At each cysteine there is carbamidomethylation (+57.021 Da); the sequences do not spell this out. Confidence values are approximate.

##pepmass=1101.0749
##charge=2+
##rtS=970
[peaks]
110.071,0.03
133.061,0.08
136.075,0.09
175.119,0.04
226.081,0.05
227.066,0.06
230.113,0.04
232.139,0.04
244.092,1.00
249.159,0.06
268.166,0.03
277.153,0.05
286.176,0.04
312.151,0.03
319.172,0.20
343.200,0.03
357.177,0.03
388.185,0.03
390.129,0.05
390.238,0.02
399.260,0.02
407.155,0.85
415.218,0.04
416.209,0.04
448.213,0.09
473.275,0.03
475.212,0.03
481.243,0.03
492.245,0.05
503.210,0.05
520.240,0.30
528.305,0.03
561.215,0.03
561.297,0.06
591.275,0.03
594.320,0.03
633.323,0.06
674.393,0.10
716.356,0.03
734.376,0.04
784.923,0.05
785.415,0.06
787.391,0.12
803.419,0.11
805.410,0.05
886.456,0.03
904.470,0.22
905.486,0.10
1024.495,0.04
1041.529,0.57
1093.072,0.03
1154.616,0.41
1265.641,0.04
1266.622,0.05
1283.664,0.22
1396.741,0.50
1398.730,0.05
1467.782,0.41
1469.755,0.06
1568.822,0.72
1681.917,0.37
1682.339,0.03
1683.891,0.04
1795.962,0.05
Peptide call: DQYLLTALELHTELLESGR (confidence 99%)
Modifications: none | Formula: C97H157N25O33 | Explained intensity: 91% | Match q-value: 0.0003 | Precursor neutral mass: 2200.135 Da
Labelled peaks: 110.071 immonium H, 136.075 immonium Y, 175.119 y1, 226.081 b2-H2O, 227.066 b2-NH3, 232.139 y2, 244.092 b2, 249.159 int. YL-CO, 268.166 int. LTA-H2O, 277.153 int. YL, 286.176 int. LTA, 319.172 y3, 390.129 b3-NH3, 390.238 int. YLL, 399.260 int. LLTA, 407.155 b3, 415.218 int. TALE, 448.213 y4, 481.243 int. ELHT, 492.245 a4, 503.210 b4-NH3, 520.240 b4, 561.297 y5, 633.323 b5, 674.393 y6, 716.356 b6-H2O, 734.376 b6, 784.923 y14++, 785.415 y7-H2O, 787.391 b7-H2O, 803.419 y7, 805.410 b7, 886.456 y8-H2O, 904.470 y8, 1024.495 y9-NH3, 1041.529 y9, 1154.616 y10, 1265.641 y11-H2O, 1266.622 y11-NH3, 1283.664 y11, 1396.741 y12, 1398.730 b12, 1467.782 y13, 1568.822 y14, 1681.917 y15

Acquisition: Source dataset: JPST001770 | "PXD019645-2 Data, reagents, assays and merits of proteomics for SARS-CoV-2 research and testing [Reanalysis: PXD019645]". Cleavage enzyme: trypsin. The experiment used Orbitrap Fusion Lumos as its mass spectrometer.